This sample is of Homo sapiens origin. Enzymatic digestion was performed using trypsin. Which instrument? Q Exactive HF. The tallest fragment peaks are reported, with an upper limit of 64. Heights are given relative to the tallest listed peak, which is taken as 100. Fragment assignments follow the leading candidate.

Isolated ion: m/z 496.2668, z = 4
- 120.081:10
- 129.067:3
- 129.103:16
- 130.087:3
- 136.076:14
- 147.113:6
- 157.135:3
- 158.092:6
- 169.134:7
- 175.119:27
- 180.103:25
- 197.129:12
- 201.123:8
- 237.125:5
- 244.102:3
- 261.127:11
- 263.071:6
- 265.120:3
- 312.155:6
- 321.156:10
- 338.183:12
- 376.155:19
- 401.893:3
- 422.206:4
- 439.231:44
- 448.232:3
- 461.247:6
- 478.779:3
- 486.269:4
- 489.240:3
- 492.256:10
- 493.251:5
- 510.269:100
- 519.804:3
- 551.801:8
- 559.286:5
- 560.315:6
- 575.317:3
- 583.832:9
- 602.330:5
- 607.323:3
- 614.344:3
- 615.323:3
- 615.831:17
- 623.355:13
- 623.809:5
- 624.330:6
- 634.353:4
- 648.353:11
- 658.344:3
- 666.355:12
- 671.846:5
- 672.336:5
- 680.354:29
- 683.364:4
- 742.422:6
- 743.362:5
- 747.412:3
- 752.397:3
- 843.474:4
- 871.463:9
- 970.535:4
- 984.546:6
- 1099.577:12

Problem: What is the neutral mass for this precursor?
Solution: The calculation (m/z − 1.00728) × 4 returns 1981.038 Da.

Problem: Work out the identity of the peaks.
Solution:
175.119: y1
338.183: y2
439.231: y3
510.269: y4
623.355: y5
752.397: y6
683.364: y11 2+
747.412: y12 2+
261.127: b2
376.155: b3
489.240: b4
551.801: b9 2+
615.831: b10 2+
680.354: b11 2+
158.092: y1-NH3
321.156: y2-NH3
422.206: y3-NH3
492.256: y4-H2O
197.129: b2-CH4SO
312.155: b3-CH4SO
607.323: b10-NH3 2+
671.846: b11-NH3 2+
461.247: a4
237.125: TY-CO internal
263.071: M(ox)D internal
265.120: TY internal
486.269: SRLE internal
136.076: imm Y

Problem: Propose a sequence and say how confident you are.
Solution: {"LM(ox)DIKSRLEQEIATYR": "99%"}

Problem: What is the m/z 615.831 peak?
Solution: Peak m/z 615.831 -> b10 2+: the first 10 residues (LMDIKSRLEQ), charge 2+.

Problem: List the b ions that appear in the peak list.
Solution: b2, b3, b4, b9, b10 and b11.

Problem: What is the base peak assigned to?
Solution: What appears at m/z 510.269 is y4, namely the last 4 residues (ATYR), charge 1+.